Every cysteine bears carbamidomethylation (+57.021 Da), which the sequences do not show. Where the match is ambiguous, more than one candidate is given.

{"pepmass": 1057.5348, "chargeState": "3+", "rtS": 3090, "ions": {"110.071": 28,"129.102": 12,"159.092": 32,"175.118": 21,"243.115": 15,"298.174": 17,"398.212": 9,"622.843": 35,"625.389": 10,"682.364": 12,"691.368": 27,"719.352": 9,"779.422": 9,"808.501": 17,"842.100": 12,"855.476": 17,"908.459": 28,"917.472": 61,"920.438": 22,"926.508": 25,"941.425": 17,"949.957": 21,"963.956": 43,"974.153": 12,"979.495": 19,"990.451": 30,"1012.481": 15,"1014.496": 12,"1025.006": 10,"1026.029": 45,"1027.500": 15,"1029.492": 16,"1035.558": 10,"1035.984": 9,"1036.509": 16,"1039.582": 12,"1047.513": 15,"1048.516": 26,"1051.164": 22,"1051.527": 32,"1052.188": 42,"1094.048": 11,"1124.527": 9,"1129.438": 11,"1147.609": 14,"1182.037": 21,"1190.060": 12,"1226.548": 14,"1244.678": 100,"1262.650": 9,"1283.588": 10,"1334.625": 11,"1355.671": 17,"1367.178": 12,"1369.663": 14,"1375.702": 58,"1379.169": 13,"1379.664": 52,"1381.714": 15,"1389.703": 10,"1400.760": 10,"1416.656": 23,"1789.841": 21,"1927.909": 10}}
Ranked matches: {"SFWPELPNRIDAAYEHPSHDLIFIFR": "90%"}
Mods: none
Precursor error: +1.6 ppm
Matched intensity: 49%
Measured neutral mass: 3169.583 Da
Residues the ladder does not order: S1-F2, P4-E5, L6-D11, A12-E15, S18-H19, L21-F25
Marked peaks: [(1244.678, "y10+"), (917.472, "y23+++"), (1375.702, "y23++"), (963.956, "b16++"), (622.843, "y10++"), (1051.527, "precursor-H2O+++"), (159.092, "immonium W"), (110.071, "immonium H"), (908.459, "y15++"), (691.368, "y11++"), (1789.841, "b15+"), (1182.037, "b20++"), (175.118, "y1+"), (979.495, "y24+++"), (1355.671, "b11+"), (808.501, "y6+"), (1012.481, "b17++"), (1381.714, "y11+"), (1147.609, "y9+"), (682.364, "y11-H2O++"), (1367.178, "y23-NH3++"), (1124.527, "b19++"), (1262.650, "y21++")]

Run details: Sample conditions: run type: standard. The data were collected using HCD fragmentation. The sample consists of synthetic peptides.